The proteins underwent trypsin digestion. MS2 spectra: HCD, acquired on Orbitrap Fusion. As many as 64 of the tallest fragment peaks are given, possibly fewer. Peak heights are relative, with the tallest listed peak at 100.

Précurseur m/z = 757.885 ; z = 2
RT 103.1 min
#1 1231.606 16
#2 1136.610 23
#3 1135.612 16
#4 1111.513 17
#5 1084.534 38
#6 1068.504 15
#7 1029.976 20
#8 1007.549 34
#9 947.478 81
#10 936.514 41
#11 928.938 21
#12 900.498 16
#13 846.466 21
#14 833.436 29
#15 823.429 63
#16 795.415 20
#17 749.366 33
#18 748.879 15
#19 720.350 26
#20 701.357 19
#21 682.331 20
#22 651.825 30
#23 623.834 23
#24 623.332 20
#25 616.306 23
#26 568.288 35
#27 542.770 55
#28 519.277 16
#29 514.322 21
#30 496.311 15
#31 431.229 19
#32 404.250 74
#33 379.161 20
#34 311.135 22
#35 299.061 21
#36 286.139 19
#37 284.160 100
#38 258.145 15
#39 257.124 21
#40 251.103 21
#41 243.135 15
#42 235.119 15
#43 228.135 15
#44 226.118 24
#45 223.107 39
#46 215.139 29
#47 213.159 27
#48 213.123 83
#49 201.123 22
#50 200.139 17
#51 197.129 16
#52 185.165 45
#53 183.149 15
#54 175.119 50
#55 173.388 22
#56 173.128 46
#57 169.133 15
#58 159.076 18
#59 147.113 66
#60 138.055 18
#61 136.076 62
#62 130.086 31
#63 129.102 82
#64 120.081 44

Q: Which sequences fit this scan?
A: (ac)-AVAFHNLNSDSGLK (prob. 99%)

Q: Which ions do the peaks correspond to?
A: 120.081 is Imm-F; 129.102 is y1-H2O; 130.086 is y1-NH3; 147.113 is y1; 200.139 is internal NL-CO; 213.123 is b2; 228.135 is internal NL; 258.145 is internal SGL; 284.160 is b3; 404.250 is y4; 431.229 is b4; 519.277 is y5; 542.770 is y10 2+; 568.288 is b5; 616.306 is y11 2+; 651.825 is y12 2+; 682.331 is b6; 701.357 is y13 2+; 720.350 is y7; 748.879 is precursor-H2O 2+; 749.366 is precursor-NH3 2+; 795.415 is b7; 833.436 is y8; 947.478 is y9; 1084.534 is y10; 1111.513 is b10; 1231.606 is y11

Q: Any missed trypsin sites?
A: Zero.